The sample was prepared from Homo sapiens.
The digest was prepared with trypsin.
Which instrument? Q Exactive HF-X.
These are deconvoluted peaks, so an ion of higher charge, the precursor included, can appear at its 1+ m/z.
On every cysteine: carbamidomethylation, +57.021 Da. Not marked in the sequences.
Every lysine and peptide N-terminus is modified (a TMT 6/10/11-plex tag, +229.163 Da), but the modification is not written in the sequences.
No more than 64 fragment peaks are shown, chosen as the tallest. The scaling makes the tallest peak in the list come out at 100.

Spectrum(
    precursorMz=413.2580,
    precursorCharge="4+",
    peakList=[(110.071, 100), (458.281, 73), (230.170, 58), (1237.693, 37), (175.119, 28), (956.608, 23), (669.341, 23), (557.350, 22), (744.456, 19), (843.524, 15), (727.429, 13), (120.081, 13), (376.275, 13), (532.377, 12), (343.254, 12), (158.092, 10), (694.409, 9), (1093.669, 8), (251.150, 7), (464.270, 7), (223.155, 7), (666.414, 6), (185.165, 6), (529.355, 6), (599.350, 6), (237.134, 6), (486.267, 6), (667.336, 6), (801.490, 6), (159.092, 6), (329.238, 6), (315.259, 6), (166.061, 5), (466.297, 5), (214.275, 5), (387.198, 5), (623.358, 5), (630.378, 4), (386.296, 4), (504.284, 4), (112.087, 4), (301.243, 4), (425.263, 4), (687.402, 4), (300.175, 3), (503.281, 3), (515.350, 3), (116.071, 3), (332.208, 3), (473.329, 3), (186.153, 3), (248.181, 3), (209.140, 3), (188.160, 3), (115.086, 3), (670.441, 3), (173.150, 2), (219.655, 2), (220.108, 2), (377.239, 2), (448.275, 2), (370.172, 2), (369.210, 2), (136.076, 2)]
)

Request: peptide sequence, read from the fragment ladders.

The precursor sits at m/z 413.2580 with charge 4+, so the neutral mass is 1649.003 Da.

y series (read from the C-terminus; start 19.018, water plus a proton):
y1 376.275: +357.257 = K(+229.16)
y2 532.377: +156.102 = R
y4 744.456: +212.079 = possibly D + P
y5 843.524: +99.068 = V
y6 956.608: +113.084 = L/I
y7 1093.669: +137.061 = H
What remains between the final y ion and the whole peptide (MH+)? 556.34 = an unassigned stretch

b ions, from the N-terminus, starting at a proton (1.007):
b1 343.254: +342.247 = L/I with the terminal +229.16
b2 458.281: +115.027 = D
b3 557.350: +99.069 = V
b4 694.409: +137.059 = H

That gives LDVHLV<gap 212.079>RK; these steps do not settle the rest. L stands for leucine or isoleucine, which have the same mass.

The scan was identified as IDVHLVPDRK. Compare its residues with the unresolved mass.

212.079: PD, 212.080 by calculation
Total: 1649.003 Da calculated, 1649.003 Da from the precursor.

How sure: 99%
Fragment matches: 376.28 y1, 532.38 y2, 744.46 y4, 843.52 y5, 956.61 y6, 1093.67 y7, 343.25 b1, 458.28 b2, 557.35 b3, 694.41 b4, 515.35 y2-NH3, 630.38 y3-NH3, 727.43 y4-NH3, 315.26 a1, 529.36 a3, 666.41 a4, 209.14 int. VH-CO, 223.16 int. HL-CO, 237.13 int. VH, 251.15 int. HL, 110.07 imm H, 112.09 imm R-NH3, 230.17 whole tag